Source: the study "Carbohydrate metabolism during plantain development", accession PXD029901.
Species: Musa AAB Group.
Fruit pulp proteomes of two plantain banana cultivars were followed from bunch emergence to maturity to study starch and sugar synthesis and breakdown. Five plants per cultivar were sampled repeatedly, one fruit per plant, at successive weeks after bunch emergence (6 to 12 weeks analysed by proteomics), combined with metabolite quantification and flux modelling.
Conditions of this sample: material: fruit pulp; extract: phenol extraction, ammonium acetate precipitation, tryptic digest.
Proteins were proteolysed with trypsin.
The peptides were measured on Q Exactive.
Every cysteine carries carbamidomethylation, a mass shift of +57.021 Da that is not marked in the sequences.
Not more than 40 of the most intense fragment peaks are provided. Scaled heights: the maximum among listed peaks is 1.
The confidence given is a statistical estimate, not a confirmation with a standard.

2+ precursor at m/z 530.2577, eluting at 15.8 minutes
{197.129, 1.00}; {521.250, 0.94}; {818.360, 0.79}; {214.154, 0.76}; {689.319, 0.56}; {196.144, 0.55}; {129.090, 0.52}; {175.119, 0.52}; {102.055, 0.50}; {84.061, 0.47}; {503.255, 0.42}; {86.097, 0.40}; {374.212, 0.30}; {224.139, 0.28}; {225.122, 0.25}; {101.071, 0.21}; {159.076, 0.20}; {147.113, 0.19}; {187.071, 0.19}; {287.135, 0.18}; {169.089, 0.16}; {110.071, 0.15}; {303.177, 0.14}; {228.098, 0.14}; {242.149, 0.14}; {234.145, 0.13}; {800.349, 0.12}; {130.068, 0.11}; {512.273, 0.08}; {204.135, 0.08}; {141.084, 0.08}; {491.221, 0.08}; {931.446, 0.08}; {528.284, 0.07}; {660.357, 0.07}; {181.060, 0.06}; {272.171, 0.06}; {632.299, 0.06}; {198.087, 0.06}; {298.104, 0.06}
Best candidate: QIEGEEAQR
Match probability: 99%
Elemental formula: C42H70N14O18; Monoisotopic mass: 1058.4993 Da; Precursor error: +1.5 ppm; Intensity explained: 61%
Assignments:
{197.129, 1.00} (unassigned); {521.250, 0.94} (prec-H2O++); {818.360, 0.79} (y7+); {214.154, 0.76} (a2+); {689.319, 0.56} (y6+); {196.144, 0.55} (unassigned); {129.090, 0.52} (unassigned); {175.119, 0.52} (y1+); {102.055, 0.50} (imm. E); {84.061, 0.47} (unassigned); {503.255, 0.42} (y4+); {86.097, 0.40} (imm. L/I); {374.212, 0.30} (y3+); {224.139, 0.28} (b2-H2O+); {225.122, 0.25} (b2-NH3+); {101.071, 0.21} (a1+); {159.076, 0.20} (EG-CO internal); {147.113, 0.19} (unassigned); {187.071, 0.19} (EG internal); {287.135, 0.18} (unassigned); {169.089, 0.16} (unassigned); {110.071, 0.15} (unassigned); {303.177, 0.14} (y2+); {228.098, 0.14} (unassigned); {242.149, 0.14} (b2+); {234.145, 0.13} (unassigned); {800.349, 0.12} (y7-H2O+); {130.068, 0.11} (unassigned); {512.273, 0.08} (unassigned); {204.135, 0.08} (unassigned); {141.084, 0.08} (unassigned); {491.221, 0.08} (unassigned); {931.446, 0.08} (y8+); {528.284, 0.07} (unassigned); {660.357, 0.07} (unassigned); {181.060, 0.06} (unassigned); {272.171, 0.06} (unassigned); {632.299, 0.06} (y5+); {198.087, 0.06} (unassigned); {298.104, 0.06} (unassigned)